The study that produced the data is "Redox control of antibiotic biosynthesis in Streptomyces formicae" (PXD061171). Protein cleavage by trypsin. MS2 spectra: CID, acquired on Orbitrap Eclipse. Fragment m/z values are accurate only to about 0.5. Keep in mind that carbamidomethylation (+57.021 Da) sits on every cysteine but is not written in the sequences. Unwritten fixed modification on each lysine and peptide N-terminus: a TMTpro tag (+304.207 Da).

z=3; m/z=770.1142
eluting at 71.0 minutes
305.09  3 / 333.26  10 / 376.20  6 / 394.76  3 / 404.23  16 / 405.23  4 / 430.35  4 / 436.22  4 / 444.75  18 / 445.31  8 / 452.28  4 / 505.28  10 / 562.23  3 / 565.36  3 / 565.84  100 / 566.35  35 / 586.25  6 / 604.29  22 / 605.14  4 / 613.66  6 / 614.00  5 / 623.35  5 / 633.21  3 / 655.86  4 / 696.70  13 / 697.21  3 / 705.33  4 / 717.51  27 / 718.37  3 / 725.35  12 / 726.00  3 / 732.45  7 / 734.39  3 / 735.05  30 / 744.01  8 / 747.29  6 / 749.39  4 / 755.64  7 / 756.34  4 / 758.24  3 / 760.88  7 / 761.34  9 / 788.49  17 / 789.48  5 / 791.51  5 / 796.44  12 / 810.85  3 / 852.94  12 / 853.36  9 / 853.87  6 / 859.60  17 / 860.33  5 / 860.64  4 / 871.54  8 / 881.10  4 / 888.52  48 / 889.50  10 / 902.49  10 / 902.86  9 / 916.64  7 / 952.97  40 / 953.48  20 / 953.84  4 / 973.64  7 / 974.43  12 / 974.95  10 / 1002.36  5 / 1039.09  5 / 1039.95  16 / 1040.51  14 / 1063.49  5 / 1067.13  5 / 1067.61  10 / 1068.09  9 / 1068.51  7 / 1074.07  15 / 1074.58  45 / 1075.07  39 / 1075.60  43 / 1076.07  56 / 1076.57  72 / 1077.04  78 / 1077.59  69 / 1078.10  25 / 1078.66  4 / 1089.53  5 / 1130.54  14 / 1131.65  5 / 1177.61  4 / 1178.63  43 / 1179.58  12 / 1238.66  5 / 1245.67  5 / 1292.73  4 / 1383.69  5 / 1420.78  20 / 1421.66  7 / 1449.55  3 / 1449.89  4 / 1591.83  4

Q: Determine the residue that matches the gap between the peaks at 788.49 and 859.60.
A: The spacing of 71.11 matches alanine (A), whose residue mass is 71.04.

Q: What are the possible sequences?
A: VTVIAAGFDGGQPPSKR
ID confidence: confident, 99%
Alternatives: none in contention

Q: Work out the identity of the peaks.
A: 565.84 (y8(2+)) | 888.52 (y5) | 1178.63 (b9) | 952.97 (y16(2+)) | 717.51 (b4) | 604.29 (b3) | 1420.78 (b12) | 444.75 (y5(2+)) | 788.49 (b5) | 859.60 (b6) | 404.23 (b1) | 1130.54 (y8) | 696.70 (y10(2+)) | 796.44 (y13(2+)) | 1179.58 (b9 M+1) | 725.35 (y11(2+)) | 852.94 (y14(2+)) | 902.49 (y15(2+)) | 889.50 (y5 M+1) | 1067.61 (b16(2+)) | 505.28 (b2) | 761.34 (y12(2+)) | 871.54 (y5-NH3) | 916.64 (b7) | 1421.66 (b12 M+1) | 376.20 (a1) | 623.35 (y9(2+)) | 1245.67 (y9) | 1063.49 (b8) | 789.48 (b5 M+1) | 791.51 (y4) | 1131.65 (y8 M+1) | 1449.89 (y11) | 1591.83 (y13) | 1292.73 (b11) | 405.23 (b1 M+1) | 605.14 (b3 M+1) | 718.37 (b4 M+1)